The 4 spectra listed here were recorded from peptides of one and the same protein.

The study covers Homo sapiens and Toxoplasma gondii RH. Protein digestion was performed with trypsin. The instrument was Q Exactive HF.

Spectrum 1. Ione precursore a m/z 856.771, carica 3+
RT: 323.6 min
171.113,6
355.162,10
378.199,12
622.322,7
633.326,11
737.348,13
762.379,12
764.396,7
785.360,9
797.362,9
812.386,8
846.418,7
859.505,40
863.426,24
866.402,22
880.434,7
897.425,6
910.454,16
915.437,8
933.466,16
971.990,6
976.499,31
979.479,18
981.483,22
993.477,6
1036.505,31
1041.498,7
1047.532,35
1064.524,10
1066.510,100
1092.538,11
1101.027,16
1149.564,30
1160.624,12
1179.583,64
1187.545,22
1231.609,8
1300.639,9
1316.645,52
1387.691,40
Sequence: VATPQELEEALAHISLEDMISSGK - 0.99
What each peak is:
171.113,6 b2
355.162,10 int. PQE
378.199,12 y4
622.322,7 y6
633.326,11 unassigned
737.348,13 y7
762.379,12 unassigned
764.396,7 unassigned
785.360,9 unassigned
797.362,9 unassigned
812.386,8 unassigned
846.418,7 unassigned
859.505,40 unassigned
863.426,24 unassigned
866.402,22 y8
880.434,7 unassigned
897.425,6 unassigned
910.454,16 unassigned
915.437,8 y17 2+
933.466,16 unassigned
971.990,6 y18 2+
976.499,31 unassigned
979.479,18 y9
981.483,22 unassigned
993.477,6 unassigned
1036.505,31 y19 2+
1041.498,7 unassigned
1047.532,35 unassigned
1064.524,10 unassigned
1066.510,100 y10
1092.538,11 unassigned
1101.027,16 unassigned
1149.564,30 unassigned
1160.624,12 unassigned
1179.583,64 y11
1187.545,22 unassigned
1231.609,8 unassigned
1300.639,9 unassigned
1316.645,52 y12
1387.691,40 y13

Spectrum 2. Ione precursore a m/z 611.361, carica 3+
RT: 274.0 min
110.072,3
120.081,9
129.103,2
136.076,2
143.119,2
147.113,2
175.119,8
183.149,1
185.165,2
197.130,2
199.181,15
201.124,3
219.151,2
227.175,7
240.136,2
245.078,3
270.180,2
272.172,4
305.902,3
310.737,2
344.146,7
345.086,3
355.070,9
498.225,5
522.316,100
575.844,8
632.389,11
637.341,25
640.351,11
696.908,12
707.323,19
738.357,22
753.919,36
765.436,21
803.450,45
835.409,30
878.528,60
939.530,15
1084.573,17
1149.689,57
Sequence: LLVDELGTLLKDPLHR - 0.99
What each peak is:
110.072,3 imm H
120.081,9 unassigned
129.103,2 unassigned
136.076,2 unassigned
143.119,2 unassigned
147.113,2 unassigned
175.119,8 y1
183.149,1 unassigned
185.165,2 unassigned
197.130,2 unassigned
199.181,15 a2
201.124,3 unassigned
219.151,2 unassigned
227.175,7 b2
240.136,2 unassigned
245.078,3 int. DE
270.180,2 unassigned
272.172,4 unassigned
305.902,3 unassigned
310.737,2 unassigned
344.146,7 int. VDE
345.086,3 unassigned
355.070,9 unassigned
498.225,5 unassigned
522.316,100 y4
575.844,8 unassigned
632.389,11 unassigned
637.341,25 y5
640.351,11 unassigned
696.908,12 unassigned
707.323,19 unassigned
738.357,22 unassigned
753.919,36 y13 2+
765.436,21 y6
803.450,45 y14 2+
835.409,30 unassigned
878.528,60 y7
939.530,15 unassigned
1084.573,17 unassigned
1149.689,57 y10

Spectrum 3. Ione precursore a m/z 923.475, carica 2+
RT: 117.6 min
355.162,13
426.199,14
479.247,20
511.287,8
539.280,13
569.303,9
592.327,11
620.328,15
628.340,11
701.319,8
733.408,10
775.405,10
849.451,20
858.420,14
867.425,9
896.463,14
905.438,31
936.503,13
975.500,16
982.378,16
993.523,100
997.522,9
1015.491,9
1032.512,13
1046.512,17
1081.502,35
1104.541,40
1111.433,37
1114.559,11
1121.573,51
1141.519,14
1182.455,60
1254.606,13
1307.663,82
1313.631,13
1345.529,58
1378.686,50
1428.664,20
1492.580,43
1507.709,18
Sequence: LPQEAWQGSSGLLSSASK - 0.99
What each peak is:
355.162,13 int. PQE
426.199,14 int. PQEA
479.247,20 y5
511.287,8 a5
539.280,13 b5
569.303,9 unassigned
592.327,11 y6
620.328,15 unassigned
628.340,11 unassigned
701.319,8 unassigned
733.408,10 unassigned
775.405,10 unassigned
849.451,20 y9
858.420,14 y17-NH3 2+
867.425,9 unassigned
896.463,14 unassigned
905.438,31 unassigned
936.503,13 y10
975.500,16 y11-H2O
982.378,16 unassigned
993.523,100 y11
997.522,9 unassigned
1015.491,9 unassigned
1032.512,13 unassigned
1046.512,17 unassigned
1081.502,35 unassigned
1104.541,40 y12-NH3
1111.433,37 unassigned
1114.559,11 unassigned
1121.573,51 y12
1141.519,14 b11
1182.455,60 unassigned
1254.606,13 b12
1307.663,82 y13
1313.631,13 unassigned
1345.529,58 unassigned
1378.686,50 y14
1428.664,20 unassigned
1492.580,43 unassigned
1507.709,18 y15

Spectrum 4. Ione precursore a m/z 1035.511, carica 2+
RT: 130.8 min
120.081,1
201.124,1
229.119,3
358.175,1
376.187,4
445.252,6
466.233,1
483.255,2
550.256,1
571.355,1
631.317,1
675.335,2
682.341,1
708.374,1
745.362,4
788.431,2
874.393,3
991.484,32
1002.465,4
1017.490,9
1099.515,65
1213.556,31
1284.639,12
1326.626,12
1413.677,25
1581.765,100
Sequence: EVFLPASLNPQENADAQAR - 0.90
What each peak is:
120.081,1 imm F
201.124,1 a2
229.119,3 b2
358.175,1 b3-H2O
376.187,4 b3
445.252,6 y4
466.233,1 unassigned
483.255,2 int. PASLN
550.256,1 y10 2+
571.355,1 unassigned
631.317,1 y6
675.335,2 unassigned
682.341,1 unassigned
708.374,1 unassigned
745.362,4 y7
788.431,2 unassigned
874.393,3 y8
991.484,32 unassigned
1002.465,4 y9
1017.490,9 unassigned
1099.515,65 y10
1213.556,31 y11
1284.639,12 unassigned
1326.626,12 unassigned
1413.677,25 y13
1581.765,100 y15

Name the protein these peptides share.
RNA pseudouridine synthase domain containing protein (BN1205_108140, B9QMH6, Toxoplasma gondii).